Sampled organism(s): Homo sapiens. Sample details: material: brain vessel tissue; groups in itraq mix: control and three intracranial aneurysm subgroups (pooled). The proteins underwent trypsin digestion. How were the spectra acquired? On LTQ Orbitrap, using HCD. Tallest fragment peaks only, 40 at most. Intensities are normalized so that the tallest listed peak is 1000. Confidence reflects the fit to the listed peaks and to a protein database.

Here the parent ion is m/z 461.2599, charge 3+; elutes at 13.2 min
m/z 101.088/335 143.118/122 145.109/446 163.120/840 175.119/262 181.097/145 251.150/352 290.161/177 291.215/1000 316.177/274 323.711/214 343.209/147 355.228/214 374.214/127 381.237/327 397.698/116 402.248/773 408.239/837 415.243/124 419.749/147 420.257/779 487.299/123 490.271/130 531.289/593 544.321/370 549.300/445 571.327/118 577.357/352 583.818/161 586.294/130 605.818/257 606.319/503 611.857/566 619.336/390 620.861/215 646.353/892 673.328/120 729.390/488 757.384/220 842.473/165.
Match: [+144.1021]-AAQEEYVK[+144.1021]R, very likely
Mods: an iTRAQ 4-plex tag on the N-terminus and an iTRAQ 4-plex tag on K8 | Backbone bonds with an ion: 5 of 8 | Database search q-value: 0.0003 | Source protein: Fructose-bisphosphate aldolase A (ALDOA, P04075) | Organism: Homo sapiens | Observed mass: 1380.758 Da
Peaks accounted for: intact tag 145.109; y1 175.119; y4^2+ 355.228; b3 415.243; y5^2+ 419.749; y8^2+ 583.818; b5 673.328